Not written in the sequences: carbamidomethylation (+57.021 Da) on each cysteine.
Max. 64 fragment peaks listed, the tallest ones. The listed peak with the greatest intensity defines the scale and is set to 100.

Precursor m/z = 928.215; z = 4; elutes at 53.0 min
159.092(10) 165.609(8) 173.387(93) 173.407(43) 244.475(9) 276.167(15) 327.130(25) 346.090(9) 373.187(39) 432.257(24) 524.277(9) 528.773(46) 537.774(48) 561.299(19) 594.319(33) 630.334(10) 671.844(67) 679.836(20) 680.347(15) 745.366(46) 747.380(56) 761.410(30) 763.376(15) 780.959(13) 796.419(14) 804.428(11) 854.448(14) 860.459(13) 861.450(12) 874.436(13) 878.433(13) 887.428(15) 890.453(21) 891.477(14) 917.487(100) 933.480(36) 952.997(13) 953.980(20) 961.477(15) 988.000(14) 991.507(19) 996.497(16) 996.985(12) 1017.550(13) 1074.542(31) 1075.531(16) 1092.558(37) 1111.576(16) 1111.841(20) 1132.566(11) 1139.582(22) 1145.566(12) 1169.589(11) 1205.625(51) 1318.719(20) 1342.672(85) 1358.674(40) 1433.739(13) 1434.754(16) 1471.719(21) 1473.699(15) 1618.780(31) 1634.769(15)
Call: RLFNMVETTILDGTQW(+15.99)AVFEPNDVGLWEGVTR (very high)
Formula: C167H253N43O51S; Theoretical neutral mass: 3708.8246 Da; Share of listed intensity explained: 58%; Bonds covered: 19 of 31; Protein: Phage tail sheath protein (FEAC_28460, A0A0D8FR14); Position in protein: 420-451; Organism: Ferrimicrobium acidiphilum
Fragment ions:
159.092(10)[immonium W] 165.609(8)[unknown] 173.387(93)[unknown] 173.407(43)[unknown] 244.475(9)[unknown] 276.167(15)[y2] 327.130(25)[PND internal] 346.090(9)[unknown] 373.187(39)[W(+15.99)AV internal] 432.257(24)[y4] 524.277(9)[unknown] 528.773(46)[unknown] 537.774(48)[b9-H2O++] 561.299(19)[y5] 594.319(33)[b10-H2O++] 630.334(10)[unknown] 671.844(67)[y12++] 679.836(20)[unknown] 680.347(15)[unknown] 745.366(46)[unknown] 747.380(56)[y6] 761.410(30)[b6] 763.376(15)[unknown] 780.959(13)[unknown] 796.419(14)[b14++] 804.428(11)[unknown] 854.448(14)[unknown] 860.459(13)[y7] 861.450(12)[unknown] 874.436(13)[unknown] 878.433(13)[unknown] 887.428(15)[unknown] 890.453(21)[b7] 891.477(14)[unknown] 917.487(100)[y8] 933.480(36)[unknown] 952.997(13)[unknown] 953.980(20)[unknown] 961.477(15)[b16++] 988.000(14)[b17-H2O++] 991.507(19)[b8] 996.497(16)[unknown] 996.985(12)[b17++] 1017.550(13)[unknown] 1074.542(31)[b9-H2O] 1075.531(16)[b9-NH3] 1092.558(37)[b9] 1111.576(16)[unknown] 1111.841(20)[unknown] 1132.566(11)[unknown] 1139.582(22)[unknown] 1145.566(12)[unknown] 1169.589(11)[unknown] 1205.625(51)[b10] 1318.719(20)[b11] 1342.672(85)[y12] 1358.674(40)[unknown] 1433.739(13)[b12] 1434.754(16)[b12 iso1] 1471.719(21)[y13] 1473.699(15)[b26-NH3++] 1618.780(31)[y14] 1634.769(15)[unknown]

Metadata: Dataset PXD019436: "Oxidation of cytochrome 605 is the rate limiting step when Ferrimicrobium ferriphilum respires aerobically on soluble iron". In terms of species, the sample is from Ferrimicrobium acidiphilum DSM 19497. Sample conditions: run type: fraction series; strain: DSM 19497; material: cells; fraction: basic reverse phase fraction 03. The proteins were cleaved with trypsin. Fragmentation: HCD; instrument: Orbitrap Fusion.